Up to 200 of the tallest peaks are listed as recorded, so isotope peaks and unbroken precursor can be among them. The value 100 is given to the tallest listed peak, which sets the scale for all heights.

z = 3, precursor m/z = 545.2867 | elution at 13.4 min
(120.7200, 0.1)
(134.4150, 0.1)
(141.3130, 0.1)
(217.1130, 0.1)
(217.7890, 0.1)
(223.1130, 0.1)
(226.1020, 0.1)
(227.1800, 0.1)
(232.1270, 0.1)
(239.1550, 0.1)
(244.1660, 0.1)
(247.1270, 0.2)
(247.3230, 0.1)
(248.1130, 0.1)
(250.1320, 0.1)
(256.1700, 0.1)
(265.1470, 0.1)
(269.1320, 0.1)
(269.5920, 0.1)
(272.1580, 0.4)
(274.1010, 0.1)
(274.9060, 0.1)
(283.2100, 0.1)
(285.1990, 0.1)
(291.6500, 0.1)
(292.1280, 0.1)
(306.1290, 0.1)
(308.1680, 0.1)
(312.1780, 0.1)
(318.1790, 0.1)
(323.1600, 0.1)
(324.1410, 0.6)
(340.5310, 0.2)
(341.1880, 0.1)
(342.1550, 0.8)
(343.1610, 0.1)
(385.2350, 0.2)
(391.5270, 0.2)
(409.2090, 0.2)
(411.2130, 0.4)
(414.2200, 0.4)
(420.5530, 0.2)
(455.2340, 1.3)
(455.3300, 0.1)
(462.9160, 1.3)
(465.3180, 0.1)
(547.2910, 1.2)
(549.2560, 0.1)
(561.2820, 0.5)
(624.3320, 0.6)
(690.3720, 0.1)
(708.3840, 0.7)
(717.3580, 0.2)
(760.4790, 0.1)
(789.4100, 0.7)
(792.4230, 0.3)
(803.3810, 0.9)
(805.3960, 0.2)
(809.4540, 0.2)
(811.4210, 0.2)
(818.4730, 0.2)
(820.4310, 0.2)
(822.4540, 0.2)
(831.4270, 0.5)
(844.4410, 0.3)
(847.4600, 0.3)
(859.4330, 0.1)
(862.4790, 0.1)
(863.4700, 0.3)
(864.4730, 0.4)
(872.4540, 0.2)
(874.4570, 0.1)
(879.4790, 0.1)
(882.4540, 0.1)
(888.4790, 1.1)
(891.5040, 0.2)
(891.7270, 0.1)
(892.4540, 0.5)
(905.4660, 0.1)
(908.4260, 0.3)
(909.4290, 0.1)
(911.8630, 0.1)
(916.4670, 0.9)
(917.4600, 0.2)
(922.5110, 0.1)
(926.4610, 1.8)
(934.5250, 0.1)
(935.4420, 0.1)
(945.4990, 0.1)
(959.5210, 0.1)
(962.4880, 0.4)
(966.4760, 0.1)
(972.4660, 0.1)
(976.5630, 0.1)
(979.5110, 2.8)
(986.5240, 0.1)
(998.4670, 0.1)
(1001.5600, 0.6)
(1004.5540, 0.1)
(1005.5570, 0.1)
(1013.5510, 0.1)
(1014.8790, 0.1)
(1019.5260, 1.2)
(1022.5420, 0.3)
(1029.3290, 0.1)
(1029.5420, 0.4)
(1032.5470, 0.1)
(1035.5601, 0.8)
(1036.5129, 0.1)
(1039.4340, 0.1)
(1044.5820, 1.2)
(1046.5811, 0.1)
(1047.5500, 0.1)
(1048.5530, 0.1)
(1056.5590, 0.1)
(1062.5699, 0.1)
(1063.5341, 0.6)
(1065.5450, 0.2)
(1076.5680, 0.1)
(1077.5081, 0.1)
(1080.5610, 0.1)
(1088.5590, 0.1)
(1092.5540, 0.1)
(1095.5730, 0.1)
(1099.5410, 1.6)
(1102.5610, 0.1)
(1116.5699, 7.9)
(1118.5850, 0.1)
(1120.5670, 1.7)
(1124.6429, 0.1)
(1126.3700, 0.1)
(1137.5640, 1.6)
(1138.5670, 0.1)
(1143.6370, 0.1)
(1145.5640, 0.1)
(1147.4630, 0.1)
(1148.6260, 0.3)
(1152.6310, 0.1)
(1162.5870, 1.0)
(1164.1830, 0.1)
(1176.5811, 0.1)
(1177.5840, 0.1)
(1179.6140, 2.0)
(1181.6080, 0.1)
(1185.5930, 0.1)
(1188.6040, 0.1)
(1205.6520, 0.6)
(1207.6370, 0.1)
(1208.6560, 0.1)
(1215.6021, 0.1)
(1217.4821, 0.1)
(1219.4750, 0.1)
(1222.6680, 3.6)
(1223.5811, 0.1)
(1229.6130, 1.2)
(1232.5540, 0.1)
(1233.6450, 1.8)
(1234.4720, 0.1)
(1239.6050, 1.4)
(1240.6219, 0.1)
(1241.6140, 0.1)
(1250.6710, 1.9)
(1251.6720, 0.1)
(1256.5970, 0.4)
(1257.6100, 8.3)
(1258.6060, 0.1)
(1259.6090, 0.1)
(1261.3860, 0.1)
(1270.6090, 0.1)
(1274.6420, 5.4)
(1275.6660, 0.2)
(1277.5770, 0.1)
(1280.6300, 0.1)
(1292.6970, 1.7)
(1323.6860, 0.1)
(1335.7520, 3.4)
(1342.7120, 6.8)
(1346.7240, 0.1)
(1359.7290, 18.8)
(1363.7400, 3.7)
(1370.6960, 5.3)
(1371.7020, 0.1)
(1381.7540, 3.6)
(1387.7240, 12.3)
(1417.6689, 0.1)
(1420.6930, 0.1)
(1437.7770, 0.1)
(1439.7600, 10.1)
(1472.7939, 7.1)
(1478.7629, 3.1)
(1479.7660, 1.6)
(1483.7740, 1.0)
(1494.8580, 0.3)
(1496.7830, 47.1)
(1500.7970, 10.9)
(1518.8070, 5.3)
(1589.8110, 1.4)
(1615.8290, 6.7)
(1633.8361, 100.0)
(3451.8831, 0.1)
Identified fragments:
247.1270 y2 +LD
789.4100 y7
926.4610 y8 +H
1179.6140 y10 +PR
1292.6970 y11 +L
1439.7600 y12 +F
1496.7830 y13 +G
342.1550 b3 +HGF
455.2340 b4 +L
708.3840 b6 +PR
1116.5699 b9 +HRD
1274.6420 b11 +TG
1387.7240 b12 +I
1500.7970 b13 +L
1065.5450 y9-NH3
1162.5870 y10-NH3
1275.6660 y11-NH3
1478.7629 y13-H2O
324.1410 b3-H2O
690.3720 b6-H2O
414.2200 b7-H2O²⁺
1099.5410 b9-NH3
1257.6100 b11-NH3
1370.6960 b12-NH3
1483.7740 b13-NH3
1359.7290 a12
1472.7939 a13
1633.8361 parent
272.1580 internal TGI
274.1010 internal DTG
318.1790 internal GFL
385.2350 internal TGIL
343.1610 b3 13C
1258.6060 b11-NH3 13C
1259.6090 b11-NH3 13C2
1371.7020 b12-NH3 13C
1479.7660 y13-H2O 13C
Sequences that fit:
* HGFLPRHRDTGILD 99%
Molecular formula: C72H112N24O20; Precursor mass error: -6.2 ppm; Matched intensity: 78%; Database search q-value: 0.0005; Source protein: Myelin basic protein (Mbp, P02688); Neutral mass: 1632.838 Da

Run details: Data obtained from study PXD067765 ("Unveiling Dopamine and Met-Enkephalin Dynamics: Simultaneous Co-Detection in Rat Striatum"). Taxon: Rattus norvegicus. Released neuropeptides captured on C18 microbeads placed on striatal slices, eluted and analysed by nanoLC-nanoESI-TIMS-MS/MS on a Bruker timsTOF Pro 2. Recorded for this sample: material: striatal slice releasate; extract: C18 microbead capture. Undigested sample; no protease applied. Measured on timsTOF Pro 2.